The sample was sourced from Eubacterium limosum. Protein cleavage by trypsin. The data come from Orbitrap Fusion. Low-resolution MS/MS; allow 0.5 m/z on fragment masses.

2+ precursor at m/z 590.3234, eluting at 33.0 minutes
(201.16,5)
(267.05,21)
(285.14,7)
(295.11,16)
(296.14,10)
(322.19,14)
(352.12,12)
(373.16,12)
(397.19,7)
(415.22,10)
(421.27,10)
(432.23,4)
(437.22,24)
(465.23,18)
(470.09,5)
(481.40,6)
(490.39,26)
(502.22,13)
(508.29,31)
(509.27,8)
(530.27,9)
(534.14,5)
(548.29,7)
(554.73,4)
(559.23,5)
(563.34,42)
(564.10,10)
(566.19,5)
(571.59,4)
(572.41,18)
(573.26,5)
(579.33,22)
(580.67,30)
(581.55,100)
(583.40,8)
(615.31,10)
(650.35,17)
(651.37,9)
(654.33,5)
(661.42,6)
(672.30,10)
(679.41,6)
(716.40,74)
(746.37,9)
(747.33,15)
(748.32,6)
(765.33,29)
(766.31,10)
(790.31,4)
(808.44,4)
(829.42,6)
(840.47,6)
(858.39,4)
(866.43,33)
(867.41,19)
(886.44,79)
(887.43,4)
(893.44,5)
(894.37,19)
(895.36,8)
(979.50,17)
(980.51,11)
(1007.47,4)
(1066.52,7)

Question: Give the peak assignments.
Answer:
- b(2), 201.16
- y(2), 322.19
- b(4)-H2O, 397.19
- b(4), 415.22
- y(3), 421.27
- y(9)^2, 490.39
- y(4), 508.29
- y(4) isotope, 509.27
- b(5), 530.27
- y(5), 579.33
- precursor-H2O^2, 581.55
- b(6)-H2O, 583.40
- y(6), 650.35
- y(6) isotope, 651.37
- b(7)-H2O, 654.33
- b(7), 672.30
- y(7)-H2O, 747.33
- y(7), 765.33
- y(7) isotope, 766.31
- b(9)-H2O, 840.47
- b(9), 858.39
- y(8), 866.43
- y(8) isotope, 867.41
- y(9), 979.50
- y(9) isotope, 980.51
- y(10), 1066.52

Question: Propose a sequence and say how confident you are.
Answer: ISLTDAASVFR (0.99)

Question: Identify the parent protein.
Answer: Type I-B CRISPR-associated protein Cas5 (B2M23_03895, A0AAC9QS55), residues 227 to 237.

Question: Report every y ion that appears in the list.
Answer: y2, y3, y4, y5, y6, y7, y8, y9 and y10.

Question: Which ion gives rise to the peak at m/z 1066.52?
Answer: The ion y(10) accounts for m/z 1066.52: the last 10 residues (SLTDAASVFR), charge 1+.